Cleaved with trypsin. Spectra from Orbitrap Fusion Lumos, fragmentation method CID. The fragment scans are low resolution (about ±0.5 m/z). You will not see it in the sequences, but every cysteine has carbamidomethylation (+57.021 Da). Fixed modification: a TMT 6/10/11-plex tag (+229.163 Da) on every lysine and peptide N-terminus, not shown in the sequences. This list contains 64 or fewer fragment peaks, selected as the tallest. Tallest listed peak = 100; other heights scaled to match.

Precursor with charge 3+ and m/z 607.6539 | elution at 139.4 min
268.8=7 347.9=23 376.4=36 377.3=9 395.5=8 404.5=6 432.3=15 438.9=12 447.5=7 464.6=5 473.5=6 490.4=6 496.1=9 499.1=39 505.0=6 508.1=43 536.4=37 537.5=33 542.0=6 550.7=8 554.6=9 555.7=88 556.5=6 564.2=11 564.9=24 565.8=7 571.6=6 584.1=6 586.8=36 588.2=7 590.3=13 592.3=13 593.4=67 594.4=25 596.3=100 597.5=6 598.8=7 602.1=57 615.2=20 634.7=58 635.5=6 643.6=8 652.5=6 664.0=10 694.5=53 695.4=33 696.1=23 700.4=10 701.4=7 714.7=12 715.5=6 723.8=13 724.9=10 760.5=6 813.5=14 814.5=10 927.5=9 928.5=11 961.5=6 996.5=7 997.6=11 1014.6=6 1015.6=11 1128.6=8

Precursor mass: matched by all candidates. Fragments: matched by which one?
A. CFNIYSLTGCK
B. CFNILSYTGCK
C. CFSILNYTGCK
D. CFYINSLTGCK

It is D, CFYINSLTGCK. Ion matches (b and y): 11 for A, 7 for B, 8 for C and 14 for D.

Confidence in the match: 0.99
Labelled peaks:
268.8 y2++
347.9 y4++
376.4 y1
377.3 y1 isotope
404.5 y5++
438.9 y6-H2O++
499.1 b6-H2O++
505.0 y7++
508.1 b6++
536.4 y2
564.2 b7++
593.4 y3
594.4 y3 isotope
602.1 p-H2O+++
615.2 b8++
643.6 b9++
694.5 y4
700.4 b3
714.7 b10-H2O++
723.8 b10++
813.5 b4
927.5 b5
996.5 b6-H2O
997.6 b6-NH3
1014.6 b6